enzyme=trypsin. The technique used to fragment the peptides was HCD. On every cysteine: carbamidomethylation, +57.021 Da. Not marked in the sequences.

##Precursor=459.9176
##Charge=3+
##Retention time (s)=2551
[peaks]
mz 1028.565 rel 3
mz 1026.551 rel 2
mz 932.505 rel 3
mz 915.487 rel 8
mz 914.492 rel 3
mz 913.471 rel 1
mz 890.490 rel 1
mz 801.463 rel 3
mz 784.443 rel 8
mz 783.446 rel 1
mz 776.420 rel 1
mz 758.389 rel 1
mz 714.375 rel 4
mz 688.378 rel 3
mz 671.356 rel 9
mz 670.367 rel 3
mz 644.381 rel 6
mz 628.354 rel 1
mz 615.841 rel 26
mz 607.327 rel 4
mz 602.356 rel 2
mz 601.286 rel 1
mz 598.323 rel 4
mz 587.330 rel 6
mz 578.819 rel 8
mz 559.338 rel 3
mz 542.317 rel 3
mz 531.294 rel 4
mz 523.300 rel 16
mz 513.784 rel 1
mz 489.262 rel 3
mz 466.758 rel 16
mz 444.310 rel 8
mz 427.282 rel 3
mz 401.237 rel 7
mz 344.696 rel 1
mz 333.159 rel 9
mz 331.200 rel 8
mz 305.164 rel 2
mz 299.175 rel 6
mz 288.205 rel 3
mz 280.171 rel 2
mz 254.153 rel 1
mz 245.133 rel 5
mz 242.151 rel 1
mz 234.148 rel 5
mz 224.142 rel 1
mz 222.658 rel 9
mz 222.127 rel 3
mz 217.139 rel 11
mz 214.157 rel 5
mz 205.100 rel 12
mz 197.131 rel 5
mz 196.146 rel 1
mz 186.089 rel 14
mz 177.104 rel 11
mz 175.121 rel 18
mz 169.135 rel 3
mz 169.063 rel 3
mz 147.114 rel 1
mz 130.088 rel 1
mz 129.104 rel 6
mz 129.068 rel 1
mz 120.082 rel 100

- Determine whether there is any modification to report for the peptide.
  Yes, the peptide bears deamidation on N8.

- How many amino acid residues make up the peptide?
  Length: 11 residues.

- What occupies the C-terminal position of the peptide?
  The residue is arginine (R).

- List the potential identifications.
  FGQIMIEN[+0.9840]LRR (99%)

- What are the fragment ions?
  {"F immonium": 120.082, "y1": 175.121, "a2": 177.104, "int(GQ)": 186.089, "b2": 205.100, "int(QI-CO)": 214.157, "int(IM-CO)": 217.139, "y3²⁺": 222.658, "int(QI)": 242.151, "int(IM)": 245.133, "y4²⁺": 280.171, "int(GQI)": 299.175, "a3": 305.164, "b3": 333.159, "y5²⁺": 344.696, "y6²⁺": 401.237, "y3-NH3": 427.282, "y3": 444.310, "y7²⁺": 466.758, "y8²⁺": 523.300, "y4": 559.338, "y9-NH3²⁺": 578.819, "y9²⁺": 587.330, "y10-NH3²⁺": 607.327, "y10²⁺": 615.841, "y5-H2O": 670.367, "y5-NH3": 671.356, "y5": 688.378, "y6-NH3": 784.443, "y6": 801.463, "y7-H2O": 914.492, "y7-NH3": 915.487, "y7": 932.505, "y8-NH3": 1028.565}

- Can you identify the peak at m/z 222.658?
  The peak at m/z 222.658 comes from y3²⁺, that is, the last 3 residues (LRR), charge 2+.